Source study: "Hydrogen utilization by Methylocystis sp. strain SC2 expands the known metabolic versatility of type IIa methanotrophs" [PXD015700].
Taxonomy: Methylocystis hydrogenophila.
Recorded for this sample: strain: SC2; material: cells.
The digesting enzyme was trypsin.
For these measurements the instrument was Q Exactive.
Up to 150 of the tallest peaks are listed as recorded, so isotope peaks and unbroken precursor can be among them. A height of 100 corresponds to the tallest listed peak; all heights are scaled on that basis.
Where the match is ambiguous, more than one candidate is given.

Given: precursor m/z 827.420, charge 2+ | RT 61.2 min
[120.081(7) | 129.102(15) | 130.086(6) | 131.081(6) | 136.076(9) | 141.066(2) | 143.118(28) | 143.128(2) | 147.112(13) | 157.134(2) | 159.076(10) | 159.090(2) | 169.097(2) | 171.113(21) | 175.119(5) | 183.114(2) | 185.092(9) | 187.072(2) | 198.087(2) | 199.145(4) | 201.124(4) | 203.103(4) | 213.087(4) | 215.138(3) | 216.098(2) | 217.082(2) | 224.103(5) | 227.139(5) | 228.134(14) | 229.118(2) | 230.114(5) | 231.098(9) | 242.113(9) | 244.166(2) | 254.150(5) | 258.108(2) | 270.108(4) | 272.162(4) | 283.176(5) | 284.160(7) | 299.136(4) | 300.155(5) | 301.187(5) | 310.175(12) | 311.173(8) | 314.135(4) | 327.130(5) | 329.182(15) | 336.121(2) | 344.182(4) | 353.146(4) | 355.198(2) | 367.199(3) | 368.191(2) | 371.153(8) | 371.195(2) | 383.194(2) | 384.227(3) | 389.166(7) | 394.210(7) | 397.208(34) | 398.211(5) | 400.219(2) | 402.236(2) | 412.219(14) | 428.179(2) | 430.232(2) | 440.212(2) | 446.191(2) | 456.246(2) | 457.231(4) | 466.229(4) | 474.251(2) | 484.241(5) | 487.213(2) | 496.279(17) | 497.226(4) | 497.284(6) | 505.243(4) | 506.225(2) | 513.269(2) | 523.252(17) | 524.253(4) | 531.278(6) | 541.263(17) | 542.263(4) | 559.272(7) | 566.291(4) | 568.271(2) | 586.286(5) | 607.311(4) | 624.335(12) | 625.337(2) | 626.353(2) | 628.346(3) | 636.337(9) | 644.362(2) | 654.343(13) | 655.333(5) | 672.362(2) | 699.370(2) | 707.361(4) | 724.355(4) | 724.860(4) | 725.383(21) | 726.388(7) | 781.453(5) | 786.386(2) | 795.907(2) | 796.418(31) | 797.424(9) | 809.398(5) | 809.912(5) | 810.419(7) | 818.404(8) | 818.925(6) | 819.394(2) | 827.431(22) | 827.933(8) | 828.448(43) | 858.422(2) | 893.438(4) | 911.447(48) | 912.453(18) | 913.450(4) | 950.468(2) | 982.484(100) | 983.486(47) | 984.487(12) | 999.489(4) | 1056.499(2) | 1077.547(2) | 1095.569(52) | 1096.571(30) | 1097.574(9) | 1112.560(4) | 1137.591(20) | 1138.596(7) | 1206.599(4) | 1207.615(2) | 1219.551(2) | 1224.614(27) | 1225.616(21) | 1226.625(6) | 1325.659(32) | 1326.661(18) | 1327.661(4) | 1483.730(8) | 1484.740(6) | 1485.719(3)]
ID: GLGMAEIADATQVSYK - very likely, 90%
Elemental formula: C71H116N18O25S
Calculated mass: 1652.8080 Da
Explained intensity: 55%
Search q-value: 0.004
Neutral mass: 1652.825 Da
Order taken from the database: G1-L2, M4-A5
Peak identities: 129.102 -> y(1)-H2O, 130.086 -> y(1)-NH3, 136.076 -> Y immonium, 143.118 -> a(2), 147.112 -> y(1), 159.076 -> int. AD-CO, 171.113 -> b(2), 187.072 -> int. AD, 228.134 -> b(3), 230.114 -> int. TQ, 258.108 -> int. ADA, 300.155 -> int. IAD, 310.175 -> y(2), 311.173 -> int. TQV-H2O, 329.182 -> int. TQV, 371.195 -> int. IADA, 397.208 -> y(3), 398.211 -> y(3) M+1, 400.219 -> int. ATQV, 496.279 -> y(4), 497.284 -> y(4) M+1, 607.311 -> y(5)-NH3, 624.335 -> y(5), 625.337 -> y(5) M+1, 725.383 -> y(6), 726.388 -> y(6) M+1, 796.418 -> y(7), 797.424 -> y(7) M+1, 818.404 -> parent-H2O 2+, 893.438 -> y(8)-H2O, 911.447 -> y(8), 912.453 -> y(8) M+1, 913.450 -> y(8) M+2, 982.484 -> y(9), 983.486 -> y(9) M+1, 984.487 -> y(9) M+2, 1095.569 -> y(10), 1096.571 -> y(10) M+1, 1097.574 -> y(10) M+2, 1206.599 -> y(11)-H2O, 1224.614 -> y(11), 1225.616 -> y(11) M+1, 1226.625 -> y(11) M+2